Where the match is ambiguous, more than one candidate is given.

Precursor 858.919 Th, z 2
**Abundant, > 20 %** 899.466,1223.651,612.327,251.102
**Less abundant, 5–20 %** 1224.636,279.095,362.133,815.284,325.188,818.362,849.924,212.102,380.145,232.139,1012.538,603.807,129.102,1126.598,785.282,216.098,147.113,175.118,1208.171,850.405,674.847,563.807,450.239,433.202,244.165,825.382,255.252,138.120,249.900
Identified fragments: 175.118 y1; 232.139 y2; 899.466 y7; 450.239 y7++; 1012.538 y8; 1126.598 y9; 563.807 y9++; 1223.651 y10; 612.327 y10++; 279.095 b2; 380.145 b3; 818.362 b7; 603.807 y10-NH3++; 362.133 b3-H2O; 251.102 a2; 849.924 p-H2O++; 850.405 p-NH3++; 212.102 internal-NP; 216.098 internal-TN; 325.188 internal-PNL
What it could be:
1) DYTNPNLPAEQK(gg)GR | 0.99
Modifications: a diglycine remnant of ubiquitin on K12 | Molecular formula: C72H113N23O26 | Explained intensity: 77% | Precursor neutral mass: 1715.823 Da | Residues whose order the peaks leave open: D1-Y2, P8-K12

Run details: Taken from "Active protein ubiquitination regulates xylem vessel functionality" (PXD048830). Derived from Arabidopsis thaliana. The sample: material: seedling; treatment: dexamethasone (DEX); dose: 10 uM; time: 6 h; medium: Murashige and Skoog medium; extract: ubiquitin remnant (K-ε-GG) peptide immunoprecipitation. Proteolytic enzyme: trypsin. Instrument and fragmentation method: Q Exactive Plus, HCD.